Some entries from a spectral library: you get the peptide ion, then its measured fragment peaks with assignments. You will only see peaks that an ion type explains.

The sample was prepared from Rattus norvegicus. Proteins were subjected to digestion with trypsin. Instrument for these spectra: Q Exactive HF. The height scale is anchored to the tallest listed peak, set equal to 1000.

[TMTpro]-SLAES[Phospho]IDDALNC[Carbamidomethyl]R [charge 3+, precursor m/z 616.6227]
175.119 (int. 198) [y1]
318.123 (int. 67) [y2-NH3]
335.149 (int. 91) [y2]
392.246 (int. 241) [b1]
432.166 (int. 91) [y3-NH3]
449.192 (int. 309) [y3]
477.335 (int. 86) [a2]
487.319 (int. 77) [b2-H2O]
505.330 (int. 629) [b2]
548.372 (int. 100) [a3]
562.276 (int. 366) [y4]
576.367 (int. 791) [b3]
633.313 (int. 533) [y5]
705.410 (int. 194) [b4]
748.340 (int. 484) [y6]
774.431 (int. 599) [b5-H3PO4]
845.355 (int. 73) [y7-H2O]
846.341 (int. 54) [y7-NH3]
863.366 (int. 1000) [y7]
887.515 (int. 70) [b6-H3PO4]
1117.569 (int. 84) [b8-H3PO4]
Match confidence: secure